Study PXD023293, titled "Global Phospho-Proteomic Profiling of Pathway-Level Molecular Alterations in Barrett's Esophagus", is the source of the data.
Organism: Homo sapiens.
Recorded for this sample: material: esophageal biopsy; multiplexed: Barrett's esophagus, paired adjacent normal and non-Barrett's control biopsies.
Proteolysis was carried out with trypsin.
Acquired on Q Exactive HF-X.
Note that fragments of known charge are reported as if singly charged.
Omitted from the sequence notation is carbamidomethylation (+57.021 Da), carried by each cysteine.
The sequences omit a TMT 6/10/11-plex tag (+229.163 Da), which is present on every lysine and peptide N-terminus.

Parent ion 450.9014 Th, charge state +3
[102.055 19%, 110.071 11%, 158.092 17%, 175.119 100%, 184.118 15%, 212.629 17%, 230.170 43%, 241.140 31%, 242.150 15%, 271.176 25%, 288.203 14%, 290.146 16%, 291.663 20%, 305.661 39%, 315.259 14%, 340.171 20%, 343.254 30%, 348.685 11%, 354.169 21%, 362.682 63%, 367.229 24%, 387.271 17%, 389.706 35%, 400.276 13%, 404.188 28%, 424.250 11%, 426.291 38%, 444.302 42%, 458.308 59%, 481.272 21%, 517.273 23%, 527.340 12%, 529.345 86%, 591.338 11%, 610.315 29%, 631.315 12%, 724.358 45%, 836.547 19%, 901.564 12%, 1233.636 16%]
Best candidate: ITM(+15.99)Q(+0.98)NLNDR, 45%; alternatively LTM(+15.99)Q(+0.98)NLNDR, 45%
These differ only by I and L, which have the same mass.
Precursor neutral mass: 1349.682 Da
Assigned peaks under the best match: y1-NH3 158.092, y1 175.119, intact tag 230.170, y2 290.146, a1 315.259, b1 343.254, y3 404.188, b2-H2O 426.291, b2 444.302, y4 517.273, b3-CH4SO 527.340, b3 591.338, y5 631.315